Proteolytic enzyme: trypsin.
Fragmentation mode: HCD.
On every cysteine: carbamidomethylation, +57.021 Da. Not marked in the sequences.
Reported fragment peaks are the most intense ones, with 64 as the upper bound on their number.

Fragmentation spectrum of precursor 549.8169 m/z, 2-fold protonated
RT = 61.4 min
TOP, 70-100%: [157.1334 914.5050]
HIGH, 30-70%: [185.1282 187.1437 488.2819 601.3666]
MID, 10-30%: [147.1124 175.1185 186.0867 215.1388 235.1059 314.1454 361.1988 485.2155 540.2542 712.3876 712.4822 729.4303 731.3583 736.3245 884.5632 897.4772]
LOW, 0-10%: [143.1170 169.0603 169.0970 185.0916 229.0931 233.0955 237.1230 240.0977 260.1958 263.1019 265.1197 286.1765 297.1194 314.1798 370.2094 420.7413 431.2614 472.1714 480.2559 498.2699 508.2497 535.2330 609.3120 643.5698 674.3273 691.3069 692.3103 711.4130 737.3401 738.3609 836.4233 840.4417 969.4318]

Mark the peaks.
147.11 [y1], 260.20 [y2], 431.26 [y4], 488.28 [y5], 601.37 [y6], 729.43 [y7], 914.51 [y9], 185.13 [b2], 370.21 [b4], 498.27 [b5], 897.48 [y9-NH3], 480.26 [b5-H2O], 157.13 [a2], 186.09 [GQ internal], 229.09 [GGN internal], 314.15 [GQQ internal]

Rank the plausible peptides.
AIGQQIGGNLK
Reliability: almost certain, 99%